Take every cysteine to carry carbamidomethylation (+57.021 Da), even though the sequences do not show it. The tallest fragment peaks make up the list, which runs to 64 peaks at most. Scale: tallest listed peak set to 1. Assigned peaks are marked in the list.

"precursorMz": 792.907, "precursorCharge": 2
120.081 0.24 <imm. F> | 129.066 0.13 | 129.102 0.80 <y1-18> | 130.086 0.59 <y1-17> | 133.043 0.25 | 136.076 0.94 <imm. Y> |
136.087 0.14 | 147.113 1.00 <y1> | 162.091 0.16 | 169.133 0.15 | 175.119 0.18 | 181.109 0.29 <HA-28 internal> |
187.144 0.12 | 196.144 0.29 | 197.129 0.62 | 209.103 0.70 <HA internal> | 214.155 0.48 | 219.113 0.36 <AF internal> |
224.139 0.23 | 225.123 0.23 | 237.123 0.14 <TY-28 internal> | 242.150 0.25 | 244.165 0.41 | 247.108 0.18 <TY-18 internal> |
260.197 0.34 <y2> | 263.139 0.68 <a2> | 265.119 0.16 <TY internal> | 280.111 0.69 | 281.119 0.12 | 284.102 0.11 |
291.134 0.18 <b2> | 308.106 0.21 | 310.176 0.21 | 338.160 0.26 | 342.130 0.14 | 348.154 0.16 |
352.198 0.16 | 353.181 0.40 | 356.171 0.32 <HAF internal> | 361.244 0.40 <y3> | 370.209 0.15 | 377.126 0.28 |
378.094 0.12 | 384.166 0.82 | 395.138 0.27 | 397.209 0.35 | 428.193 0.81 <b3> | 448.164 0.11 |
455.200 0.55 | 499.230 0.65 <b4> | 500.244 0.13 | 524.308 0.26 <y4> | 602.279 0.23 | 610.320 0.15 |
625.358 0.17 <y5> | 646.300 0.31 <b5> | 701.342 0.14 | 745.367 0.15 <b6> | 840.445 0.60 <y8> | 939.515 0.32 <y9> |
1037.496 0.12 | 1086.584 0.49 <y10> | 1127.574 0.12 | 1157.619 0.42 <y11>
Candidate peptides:
  [Delta:H(2)C(2)]-TYHAFVGGTTYTLK, fairly high, 85%
  something else, very low, 15%
Modified residues: an acetaldehyde adduct on the N-terminus | Theoretical neutral mass: 1583.7984 Da | Matched intensity: 54% | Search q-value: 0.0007 | Precursor neutral mass: 1583.799 Da | Residues the ladder does not order: T1-Y2, G7-T9

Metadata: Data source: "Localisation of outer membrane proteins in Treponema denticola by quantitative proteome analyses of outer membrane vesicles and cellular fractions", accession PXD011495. Organism(s): Treponema denticola ATCC 35405. The sample: strain: ATCC 35405. Digestion enzyme: trypsin. Instrument for these spectra: Q Exactive.